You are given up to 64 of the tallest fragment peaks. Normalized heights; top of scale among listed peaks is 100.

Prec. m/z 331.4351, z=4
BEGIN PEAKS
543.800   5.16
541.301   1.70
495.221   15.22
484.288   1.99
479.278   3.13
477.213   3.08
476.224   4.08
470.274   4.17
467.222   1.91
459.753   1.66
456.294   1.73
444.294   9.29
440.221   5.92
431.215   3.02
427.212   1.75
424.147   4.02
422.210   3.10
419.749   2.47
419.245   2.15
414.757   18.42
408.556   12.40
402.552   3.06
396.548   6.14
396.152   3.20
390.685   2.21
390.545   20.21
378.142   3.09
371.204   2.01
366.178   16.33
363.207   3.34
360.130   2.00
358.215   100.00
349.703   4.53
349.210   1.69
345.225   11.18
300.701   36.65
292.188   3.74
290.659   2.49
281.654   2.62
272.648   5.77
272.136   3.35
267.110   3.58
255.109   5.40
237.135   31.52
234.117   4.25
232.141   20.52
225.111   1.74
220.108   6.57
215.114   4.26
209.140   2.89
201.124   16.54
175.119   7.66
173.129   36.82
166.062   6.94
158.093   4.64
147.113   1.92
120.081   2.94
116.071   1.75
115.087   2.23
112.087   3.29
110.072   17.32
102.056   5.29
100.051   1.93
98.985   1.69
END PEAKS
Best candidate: VHEEIDRVIGR
ID confidence: 50%
Not ruled out: VHEELDRVIGR 50%
Measured neutral mass: 1321.711 Da
What each peak is under the best match: 175.119 = y(1) | 232.141 = y(2) | 345.225 = y(3) | 444.294 = y(4) | 300.701 = y(5)^2 | 358.215 = y(6)^2 | 414.757 = y(7)^2 | 479.278 = y(8)^2 | 543.800 = y(9)^2 | 408.556 = y(10)^3 | 237.135 = b(2) | 366.178 = b(3) | 495.221 = b(4) | 440.221 = b(7)^2 | 158.093 = y(1)-17 | 215.114 = y(2)-17 | 292.188 = y(5)-17^2 | 349.210 = y(6)-18^2 | 349.703 = y(6)-17^2 | 470.274 = y(8)-18^2 | 477.213 = b(4)-18 | 431.215 = b(7)-18^2 | 209.140 = a(2) | 267.110 = HE internal | 272.136 = DR internal | 371.204 = DRV internal | 378.142 = HEE-18 internal | 396.152 = HEE internal | 484.288 = IDRV internal | 102.056 = imm. E | 110.072 = imm. H | 112.087 = imm. R-17

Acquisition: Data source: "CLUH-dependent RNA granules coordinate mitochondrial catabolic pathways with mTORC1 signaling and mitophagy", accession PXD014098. The biological material was derived from Mus musculus. Sample conditions: material: primary hepatocytes; genotype: liver-specific Cluh knockout. Proteolytic enzyme: trypsin. Fragmentation by HCD; spectra measured on Q Exactive.